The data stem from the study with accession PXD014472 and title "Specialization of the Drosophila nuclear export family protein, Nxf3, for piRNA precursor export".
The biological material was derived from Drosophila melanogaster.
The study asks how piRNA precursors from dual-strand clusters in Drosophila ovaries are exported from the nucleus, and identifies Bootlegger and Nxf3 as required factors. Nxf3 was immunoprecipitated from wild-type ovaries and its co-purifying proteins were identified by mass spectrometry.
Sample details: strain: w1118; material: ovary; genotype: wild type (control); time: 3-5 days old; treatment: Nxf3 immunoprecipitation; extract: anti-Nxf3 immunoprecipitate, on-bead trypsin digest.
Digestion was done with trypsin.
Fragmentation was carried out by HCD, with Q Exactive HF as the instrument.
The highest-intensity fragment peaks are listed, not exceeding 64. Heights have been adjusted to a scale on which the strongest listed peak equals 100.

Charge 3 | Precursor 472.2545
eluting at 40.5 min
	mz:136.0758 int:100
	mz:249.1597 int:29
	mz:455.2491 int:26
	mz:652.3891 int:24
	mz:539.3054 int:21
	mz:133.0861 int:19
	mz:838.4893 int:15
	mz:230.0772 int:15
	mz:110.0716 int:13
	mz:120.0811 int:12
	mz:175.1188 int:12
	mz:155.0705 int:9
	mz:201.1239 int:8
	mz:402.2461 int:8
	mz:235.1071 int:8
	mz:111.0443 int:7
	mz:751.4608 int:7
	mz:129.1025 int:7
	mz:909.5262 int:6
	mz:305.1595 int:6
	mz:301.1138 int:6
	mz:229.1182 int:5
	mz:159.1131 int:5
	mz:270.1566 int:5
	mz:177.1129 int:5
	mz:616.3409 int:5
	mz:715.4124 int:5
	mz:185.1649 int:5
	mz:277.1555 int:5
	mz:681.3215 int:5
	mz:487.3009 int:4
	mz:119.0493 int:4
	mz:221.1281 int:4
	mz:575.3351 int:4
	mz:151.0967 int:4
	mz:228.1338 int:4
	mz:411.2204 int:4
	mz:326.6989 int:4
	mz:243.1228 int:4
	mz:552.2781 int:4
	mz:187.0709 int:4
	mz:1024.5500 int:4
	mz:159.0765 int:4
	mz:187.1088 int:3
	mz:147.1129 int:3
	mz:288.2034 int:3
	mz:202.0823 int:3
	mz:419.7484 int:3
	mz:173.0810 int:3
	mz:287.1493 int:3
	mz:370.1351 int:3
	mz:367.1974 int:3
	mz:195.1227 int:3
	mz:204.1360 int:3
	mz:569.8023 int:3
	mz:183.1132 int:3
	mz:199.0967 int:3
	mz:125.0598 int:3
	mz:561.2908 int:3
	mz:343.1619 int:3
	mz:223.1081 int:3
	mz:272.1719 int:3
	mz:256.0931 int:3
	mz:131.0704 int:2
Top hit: YLNDASVLHNLR (confidence 99%)
Mods: none; Share of listed intensity explained: 61%; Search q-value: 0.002; Observed mass: 1413.742 Da; Specificity: one end was not made by the enzyme; Stretches of unproven order: Y1-L2
Assignments: 175.1188 -> y1, 288.2034 -> y2, 402.2461 -> y3, 539.3054 -> y4, 270.1566 -> y4 2+, 652.3891 -> y5, 326.6989 -> y5 2+, 751.4608 -> y6, 838.4893 -> y7, 419.7484 -> y7 2+, 909.5262 -> y8, 1024.5500 -> y9, 569.8023 -> y10 2+, 277.1555 -> b2, 561.2908 -> y10-NH3 2+, 249.1597 -> a2, 159.0765 -> int(AS), 159.1131 -> int(SV-CO), 187.0709 -> int(DA), 187.1088 -> int(SV), 202.0823 -> int(ND-CO), 228.1338 -> int(LN), 230.0772 -> int(ND), 301.1138 -> int(NDA), 343.1619 -> int(LND), 110.0716 -> Imm-H, 136.0758 -> Imm-Y